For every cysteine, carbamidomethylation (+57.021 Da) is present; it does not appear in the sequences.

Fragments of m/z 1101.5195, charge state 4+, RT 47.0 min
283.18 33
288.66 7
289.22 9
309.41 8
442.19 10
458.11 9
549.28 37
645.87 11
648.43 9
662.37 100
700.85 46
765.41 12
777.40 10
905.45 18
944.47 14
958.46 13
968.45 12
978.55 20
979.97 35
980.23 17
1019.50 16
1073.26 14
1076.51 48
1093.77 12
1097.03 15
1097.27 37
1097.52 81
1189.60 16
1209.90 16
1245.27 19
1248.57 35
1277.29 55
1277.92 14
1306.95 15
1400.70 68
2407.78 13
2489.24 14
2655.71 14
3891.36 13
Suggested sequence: N(deam)GSLDSPGKQDTEEDEEEDEKDKGKLKPNLGNGADLPNYR [40%]; NGSLDSPGKQDTEEDEEEDEKDKGKLKPNLGNGADLPNYR isolated at M+1 [10%]; NGSLDSPGKQ(deam)DTEEDEEEDEKDKGKLKPNLGNGADLPNYR [10%]
Assignments (top candidate):
* 549.28 = y4
* 662.37 = y5
* 777.40 = y6
* 905.45 = y8
* 1019.50 = y9
* 1076.51 = y10
* 1189.60 = y11
* 1400.70 = y13
* 700.85 = y13^2
* 968.45 = b10-NH3
* 1097.03 = p-H2O^4
* 1097.27 = p-NH3^4
* 283.18 = internal PGK
* 1097.52 = p-NH3^4 13C

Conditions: The sample was prepared from Homo sapiens. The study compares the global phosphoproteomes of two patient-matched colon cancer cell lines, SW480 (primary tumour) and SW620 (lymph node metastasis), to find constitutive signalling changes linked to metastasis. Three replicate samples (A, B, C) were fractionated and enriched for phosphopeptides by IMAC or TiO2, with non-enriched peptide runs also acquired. Experimental condition: material: cultured colon cancer cells; method: Q Exactive LC-MS/MS. The proteins underwent trypsin digestion. Spectra were acquired by HCD fragmentation.